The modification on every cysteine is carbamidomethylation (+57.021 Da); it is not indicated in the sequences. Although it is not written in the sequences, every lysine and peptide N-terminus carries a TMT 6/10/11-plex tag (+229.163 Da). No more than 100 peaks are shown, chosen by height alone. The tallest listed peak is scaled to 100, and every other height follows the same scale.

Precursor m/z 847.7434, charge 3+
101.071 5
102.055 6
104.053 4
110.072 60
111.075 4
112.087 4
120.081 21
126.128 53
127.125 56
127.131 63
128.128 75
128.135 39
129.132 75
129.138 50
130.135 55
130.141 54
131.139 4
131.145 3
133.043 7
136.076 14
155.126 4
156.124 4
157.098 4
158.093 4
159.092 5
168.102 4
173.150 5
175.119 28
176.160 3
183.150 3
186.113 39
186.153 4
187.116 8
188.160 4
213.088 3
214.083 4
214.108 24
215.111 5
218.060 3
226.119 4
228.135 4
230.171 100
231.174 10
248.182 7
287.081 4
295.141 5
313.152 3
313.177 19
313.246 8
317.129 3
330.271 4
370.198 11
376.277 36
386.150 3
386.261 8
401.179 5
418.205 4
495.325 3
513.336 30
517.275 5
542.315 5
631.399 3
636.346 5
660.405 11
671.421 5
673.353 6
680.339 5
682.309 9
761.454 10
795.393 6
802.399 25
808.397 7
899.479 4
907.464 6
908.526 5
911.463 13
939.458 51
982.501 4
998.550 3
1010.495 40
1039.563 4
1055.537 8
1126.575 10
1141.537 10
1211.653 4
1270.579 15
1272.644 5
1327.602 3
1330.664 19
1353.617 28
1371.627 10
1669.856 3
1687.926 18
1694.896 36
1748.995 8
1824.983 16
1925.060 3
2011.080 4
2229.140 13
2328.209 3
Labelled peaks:
* 230.171 = intact tag
* 129.132 = reporter
* 128.128 = reporter
* 127.131 = reporter
* 110.072 = Imm-H
* 127.125 = reporter
* 130.135 = reporter
* 130.141 = reporter
* 126.128 = reporter
* 939.458 = b6
* 129.138 = reporter
* 1010.495 = b7
* 128.135 = reporter
* 376.277 = y1
* 513.336 = y2
* 1353.617 = b10-H2O
* 802.399 = b5
* 120.081 = Imm-F
* 1270.579 = b9
* 911.463 = a6
* 660.405 = y3
* 761.454 = y4
* 231.174 = intact tag iso1
* 1141.537 = b8
* 1371.627 = b10
* 386.261 = a2
* 673.353 = b4
* 102.055 = Imm-E
* 542.315 = b3
* 101.071 = Imm-Q
* 908.526 = y5
* 104.053 = Imm-M
* 1039.563 = y6
* 111.075 = Imm-H iso1
* 131.139 = reporter
* 982.501 = a7
* 495.325 = y2-H2O
* 131.145 = reporter
Top hit: PSQMEHAMETMMFTFHK (high, 99%)
Mods: only the fixed ones
Molecular formula: C106[13C]8H175N25[15N]2O30S4
Intensity explained: 69%
Cleavages seen: 14 of 16
Order not fixed by the main ion series: P1-Q3

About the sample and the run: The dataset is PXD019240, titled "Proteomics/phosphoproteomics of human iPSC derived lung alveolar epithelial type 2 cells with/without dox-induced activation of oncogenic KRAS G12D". Taxonomy: Homo sapiens. Recorded for this sample: strain: iPSC line with NKX2-1 GFP and SFTPC tdTomato reporters; material: iPSC-derived alveolar epithelial type 2 cells; genotype: doxycycline-inducible KRAS G12D in AAVS1; extract: whole proteome; tmt mix: doxycycline vs vehicle. The sample was digested using trypsin. Which instrument? Q Exactive HF-X. Charge deconvolution was applied to those fragments whose charge was readable.